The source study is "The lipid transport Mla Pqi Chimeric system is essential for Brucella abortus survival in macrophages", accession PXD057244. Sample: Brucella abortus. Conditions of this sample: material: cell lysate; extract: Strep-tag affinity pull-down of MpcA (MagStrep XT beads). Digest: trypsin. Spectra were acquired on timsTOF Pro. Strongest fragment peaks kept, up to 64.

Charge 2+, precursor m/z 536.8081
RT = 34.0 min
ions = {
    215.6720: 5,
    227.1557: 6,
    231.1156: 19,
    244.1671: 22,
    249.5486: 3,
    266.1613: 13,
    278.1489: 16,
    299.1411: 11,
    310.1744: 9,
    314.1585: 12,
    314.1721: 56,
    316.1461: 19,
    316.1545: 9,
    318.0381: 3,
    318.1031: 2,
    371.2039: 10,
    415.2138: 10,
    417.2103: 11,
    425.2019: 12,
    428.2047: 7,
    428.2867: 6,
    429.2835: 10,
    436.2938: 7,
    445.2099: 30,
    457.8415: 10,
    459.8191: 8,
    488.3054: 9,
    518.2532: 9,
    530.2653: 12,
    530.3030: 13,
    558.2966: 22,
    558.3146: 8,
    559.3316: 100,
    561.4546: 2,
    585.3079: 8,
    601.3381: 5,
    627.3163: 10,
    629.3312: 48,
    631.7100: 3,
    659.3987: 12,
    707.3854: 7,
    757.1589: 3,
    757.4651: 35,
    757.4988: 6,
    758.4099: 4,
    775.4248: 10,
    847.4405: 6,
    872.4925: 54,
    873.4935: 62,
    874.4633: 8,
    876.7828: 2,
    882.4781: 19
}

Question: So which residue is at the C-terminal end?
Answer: K, that is, lysine.

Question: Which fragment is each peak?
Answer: y2 (244.17), y4 (428.29), y5 (559.33), y7 (757.47), y8 (872.49), b3 (316.15), b4 (415.21), b7 (758.41), b6-H2O (627.32), int(VDV) (314.17), int(DVVM) (445.21)

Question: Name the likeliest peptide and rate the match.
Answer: TVDVVMIAPK 99%